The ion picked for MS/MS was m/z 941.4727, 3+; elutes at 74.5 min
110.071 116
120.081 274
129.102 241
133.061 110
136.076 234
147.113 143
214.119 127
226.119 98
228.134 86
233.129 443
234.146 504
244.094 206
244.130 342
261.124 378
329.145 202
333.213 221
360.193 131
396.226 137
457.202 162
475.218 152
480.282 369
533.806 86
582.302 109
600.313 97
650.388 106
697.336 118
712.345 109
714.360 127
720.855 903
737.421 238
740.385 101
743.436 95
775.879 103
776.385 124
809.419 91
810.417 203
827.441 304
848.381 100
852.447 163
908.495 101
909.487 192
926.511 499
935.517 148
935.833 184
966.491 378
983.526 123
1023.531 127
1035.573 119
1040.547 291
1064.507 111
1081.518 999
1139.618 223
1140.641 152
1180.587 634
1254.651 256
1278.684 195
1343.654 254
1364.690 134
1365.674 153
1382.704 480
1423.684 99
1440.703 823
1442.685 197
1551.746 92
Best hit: GPAGLGFNIVGGVDQPYVDNDSGIFVSK (prob. 99%)
Modifications: none
Chemical formula: C127H192N32O41
Calculated monoisotopic mass: 2821.3923 Da
Intensity explained: 84%
Backbone bonds with an ion: 22 of 27
From protein: Serine/arginine-rich splicing factor 5 (F2P81_003094, A0A6A4T8P9)
Protein positions: 19-46
Marked peaks: 1081.518: y10, 720.855: y13^2+, 1440.703: y13, 1180.587: y11, 234.146: y2, 926.511: b10, 1382.704: b15, 233.129: internal-PY-CO, 261.124: internal-PY, 966.491: y9, 480.282: y4, 827.441: b9, 1040.547: b12, 120.081: immonium F, 1254.651: b14, 1343.654: y12, 129.102: y1-H2O, 737.421: y7, 136.076: immonium Y, 1139.618: b13, 333.213: y3, 244.094: internal-DQ, 810.417: b9-NH3, 329.145: internal-VDN, 909.487: b10-NH3, 852.447: y8, 1365.674: b15-NH3, 475.218: internal-PYVD, 147.113: y1, 396.226: b5, 1364.690: b15-H2O, 360.193: internal-PYV, 214.119: internal-VGG, 714.360: b8, 1023.531: b12-NH3, 776.385: y14-H2O^2+ isotope, 983.526: b11, 697.336: b8-NH3, 712.345: y13-NH3^2+, 582.302: b7-H2O, 650.388: y6, 775.879: y14-H2O^2+, 908.495: b10-H2O, 1423.684: y13-NH3, 226.119: b3, 600.313: b7, 1551.746: y14-NH3, 228.134: internal-NI

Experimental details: The sample was prepared from Scophthalmus maximus. The sample: material: liver lipid droplets; time: 48 hours post-injection; treatment: PBS injection (control). Proteins were digested with trypsin. How were the spectra acquired? On Q Exactive HF, using HCD.